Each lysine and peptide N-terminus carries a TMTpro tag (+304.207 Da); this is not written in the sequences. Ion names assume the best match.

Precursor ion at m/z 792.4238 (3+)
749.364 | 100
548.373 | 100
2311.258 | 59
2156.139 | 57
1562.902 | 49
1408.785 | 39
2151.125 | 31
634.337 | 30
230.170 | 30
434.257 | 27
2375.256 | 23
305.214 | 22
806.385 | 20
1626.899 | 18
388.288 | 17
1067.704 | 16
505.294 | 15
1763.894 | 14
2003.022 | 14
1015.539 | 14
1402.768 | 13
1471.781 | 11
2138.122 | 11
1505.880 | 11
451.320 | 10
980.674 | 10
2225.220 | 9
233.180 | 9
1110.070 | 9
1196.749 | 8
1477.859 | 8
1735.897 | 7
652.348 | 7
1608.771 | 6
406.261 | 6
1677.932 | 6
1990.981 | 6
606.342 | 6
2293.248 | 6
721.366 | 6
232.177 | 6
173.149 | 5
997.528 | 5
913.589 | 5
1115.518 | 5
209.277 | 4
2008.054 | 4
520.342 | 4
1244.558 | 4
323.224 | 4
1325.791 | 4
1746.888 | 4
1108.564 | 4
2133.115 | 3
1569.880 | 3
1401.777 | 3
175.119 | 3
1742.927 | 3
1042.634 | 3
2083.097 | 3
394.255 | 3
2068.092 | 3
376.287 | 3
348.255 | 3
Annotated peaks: 305.214 = tag ion, 406.261 = a1, 434.257 = b1, 451.320 = y1, 505.294 = b2, 548.373 = y2, 606.342 = a3, 634.337 = b3, 721.366 = a4, 749.364 = b4, 806.385 = b5, 980.674 = y3, 1067.704 = y4, 1115.518 = b8-CH4SO, 1196.749 = y5, 1244.558 = b9-CH4SO, 1325.791 = y6, 1505.880 = y8-CH4SO, 1562.902 = y9-CH4SO, 1569.880 = y8, 1626.899 = y9, 1677.932 = y10-CH4SO, 1763.894 = b11-CH4SO, 2375.256 = precursor
Candidate: EAEDGPM(+15.99)EESKPK - fairly confident, 90%; alternatively EAEDGP(+15.99)MEESKPK - doubtful, 10%
These differ only in where the modification sits.
Modifications: oxidation on M7 | Chemical formula: C83[13C]21H170N18[15N]6O35S | Calculated mass: 2374.2508 Da | Error: -0.5 ppm | Bond coverage: 11 of 12 | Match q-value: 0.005 | Observed mass: 2374.250 Da

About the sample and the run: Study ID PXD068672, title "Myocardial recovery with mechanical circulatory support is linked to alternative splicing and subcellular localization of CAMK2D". The sample originates from Homo sapiens. The study looks for molecular signatures of myocardial recovery after left ventricular assist device (LVAD) support in heart failure. Paired pre- and post-LVAD left ventricular samples from responders and non-responders, plus non-failing control hearts, were profiled by TMTpro quantitative proteomics and phosphoproteomics. Sample details: material: left ventricular myocardium. The digestion used trypsin. The instrument was Q Exactive HF-X. The peak lists were processed by MaxQuant, which moves fragments of known charge to their 1+ m/z.